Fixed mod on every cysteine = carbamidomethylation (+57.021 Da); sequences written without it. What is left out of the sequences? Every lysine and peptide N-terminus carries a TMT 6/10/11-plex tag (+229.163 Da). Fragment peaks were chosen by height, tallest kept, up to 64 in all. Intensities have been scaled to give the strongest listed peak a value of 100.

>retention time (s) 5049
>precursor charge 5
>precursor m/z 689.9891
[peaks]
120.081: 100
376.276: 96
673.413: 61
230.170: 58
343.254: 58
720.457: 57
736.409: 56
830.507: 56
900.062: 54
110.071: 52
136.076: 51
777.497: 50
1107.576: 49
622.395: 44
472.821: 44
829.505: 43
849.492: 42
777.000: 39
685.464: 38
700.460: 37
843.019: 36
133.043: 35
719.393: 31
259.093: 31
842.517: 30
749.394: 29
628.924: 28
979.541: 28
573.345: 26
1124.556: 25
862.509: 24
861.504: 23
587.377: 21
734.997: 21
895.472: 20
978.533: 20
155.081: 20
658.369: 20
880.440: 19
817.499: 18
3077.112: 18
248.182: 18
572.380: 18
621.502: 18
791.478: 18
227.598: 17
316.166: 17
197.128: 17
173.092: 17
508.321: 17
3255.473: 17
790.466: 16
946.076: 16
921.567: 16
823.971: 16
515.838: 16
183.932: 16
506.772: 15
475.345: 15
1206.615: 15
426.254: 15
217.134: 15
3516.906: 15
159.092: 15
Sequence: LPFKPTTPVIMVGPGTGVAPFMGFIQER
Reliability: 90%
Competing matches: -
PTMs: only the fixed ones
Elemental formula: C156[13C]8H259N35[15N]2O39S2
Precursor error: +0.6 ppm
Backbone bonds with an ion: 10 of 27
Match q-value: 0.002
Residues the ladder does not order: P2-F3, P5-T7, P8-V9, V12-A19, P20-F21, G23-R28
Ion assignments:
mz,ion
120.081,imm. F
230.170,tag ion
316.166,APF internal
343.254,b1
472.821,b4++
587.377,b3
622.395,b7++
720.457,b9++
749.394,y6
777.000,b10++
777.497,b10++ 13C
842.517,b11++
843.019,b11++ 13C
880.440,y7
1124.556,y9

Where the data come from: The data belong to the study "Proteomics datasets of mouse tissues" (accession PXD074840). The sample analysed here came from Mus musculus. Experimental condition: strain: C57BL/6N; sex: male and female mixed in TMT set. Protease for the digest: trypsin. The mass spectrometer used was Orbitrap Exploris 240, with HCD as the fragmentation method.